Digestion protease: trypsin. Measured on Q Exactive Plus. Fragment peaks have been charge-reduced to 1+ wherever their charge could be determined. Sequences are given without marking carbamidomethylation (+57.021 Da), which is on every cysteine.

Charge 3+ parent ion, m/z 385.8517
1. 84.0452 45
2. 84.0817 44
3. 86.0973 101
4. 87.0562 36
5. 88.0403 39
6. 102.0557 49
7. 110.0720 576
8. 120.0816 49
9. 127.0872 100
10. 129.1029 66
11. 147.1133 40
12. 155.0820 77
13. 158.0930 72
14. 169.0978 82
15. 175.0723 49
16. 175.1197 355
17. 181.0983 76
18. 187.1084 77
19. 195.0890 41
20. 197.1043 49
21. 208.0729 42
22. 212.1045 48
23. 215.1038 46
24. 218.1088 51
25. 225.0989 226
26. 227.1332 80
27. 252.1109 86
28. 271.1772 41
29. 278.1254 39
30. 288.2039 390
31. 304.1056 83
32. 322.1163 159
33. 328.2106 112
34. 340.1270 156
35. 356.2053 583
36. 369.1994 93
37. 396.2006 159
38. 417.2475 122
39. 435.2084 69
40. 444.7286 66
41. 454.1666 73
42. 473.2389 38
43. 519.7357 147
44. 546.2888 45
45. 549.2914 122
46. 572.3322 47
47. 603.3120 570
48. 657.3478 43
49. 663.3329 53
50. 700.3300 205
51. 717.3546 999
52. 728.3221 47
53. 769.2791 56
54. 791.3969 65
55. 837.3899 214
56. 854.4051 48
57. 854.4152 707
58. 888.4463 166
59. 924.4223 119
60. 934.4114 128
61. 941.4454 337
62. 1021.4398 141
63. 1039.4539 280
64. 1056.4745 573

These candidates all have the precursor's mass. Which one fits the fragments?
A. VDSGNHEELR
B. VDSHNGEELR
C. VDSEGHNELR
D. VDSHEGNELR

B. b and y ion matches: 8 for A, 10 for B, 7 for C and 8 for D.

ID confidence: very strong
Annotation: y1 = 175.12, y2 = 288.20, y3 = 417.25, y4 = 546.29, y5 = 603.31, y6 = 717.35, y7 = 854.42, y8 = 941.45, y9 = 1056.47, b2 = 215.10, y1-NH3 = 158.09, y2-NH3 = 271.18, y6-NH3 = 700.33, y7-NH3 = 837.39, y8-NH3 = 924.42, y9-NH3 = 1039.45, y9-H2O++ = 519.74, a2 = 187.11, int(SH-CO) = 197.10, int(SH) = 225.10, int(HN) = 252.11, int(DSH-H2O) = 322.12, int(DSH) = 340.13, int(DSHN) = 454.17, imm(E-H2O) = 84.05, imm(L/I) = 86.10, imm(N) = 87.06, imm(D) = 88.04, imm(E) = 102.06, imm(H) = 110.07